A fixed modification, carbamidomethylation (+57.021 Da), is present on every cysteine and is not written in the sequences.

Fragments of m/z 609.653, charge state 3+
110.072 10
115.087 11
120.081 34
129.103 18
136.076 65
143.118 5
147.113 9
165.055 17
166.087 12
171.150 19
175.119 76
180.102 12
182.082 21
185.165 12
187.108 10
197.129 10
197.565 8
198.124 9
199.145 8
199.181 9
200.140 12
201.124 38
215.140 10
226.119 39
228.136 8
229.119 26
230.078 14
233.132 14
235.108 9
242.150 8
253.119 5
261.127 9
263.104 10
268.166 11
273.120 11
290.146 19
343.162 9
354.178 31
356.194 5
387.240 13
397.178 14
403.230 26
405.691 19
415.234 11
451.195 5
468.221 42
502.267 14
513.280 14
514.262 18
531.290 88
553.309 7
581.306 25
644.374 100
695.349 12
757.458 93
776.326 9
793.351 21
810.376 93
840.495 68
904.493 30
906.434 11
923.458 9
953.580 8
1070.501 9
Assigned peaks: 175.119 [y_1] | 290.146 [y_2] | 403.230 [y_3] | 531.290 [y_4] | 644.374 [y_5] | 757.458 [y_6] | 904.493 [y_7] | 226.119 [b_2] | 354.178 [b_3] | 468.221 [b_4] | 581.306 [b_5] | 695.349 [b_6] | 810.376 [b_7] | 923.458 [b_8] | 1070.501 [b_9] | 273.120 [y_2-NH3] | 513.280 [y_4-H2O] | 514.262 [y_4-NH3] | 840.495 [y_7-CH4SO] | 953.580 [y_8-CH4SO] | 451.195 [b_4-NH3] | 793.351 [b_7-NH3] | 906.434 [b_8-NH3] | 198.124 [a_2] | 553.309 [a_5] | 200.140 [NL-CO internal] | 201.124 [DL-CO internal] | 228.136 [NL internal] | 229.119 [DL internal] | 230.078 [ND internal] | 233.132 [LM[Oxidation]-CO internal] | 242.150 [LQ internal] | 261.127 [LM[Oxidation] internal] | 343.162 [LND internal] | 356.194 [QNL internal] | 502.267 [M[Oxidation]LLQ internal]
Peptide: PQQNLNDLM[Oxidation]LLQLDR - 0.99
Elemental formula: C77H131N23O26S
Theoretical neutral mass: 1825.9356 Da
Bonds covered: 13 of 14
Observed mass: 1825.937 Da

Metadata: In terms of species, the sample is from Homo sapiens. Recorded for this sample: material: sputum. Protein cleavage by trypsin. MS instrument: Q Exactive HF.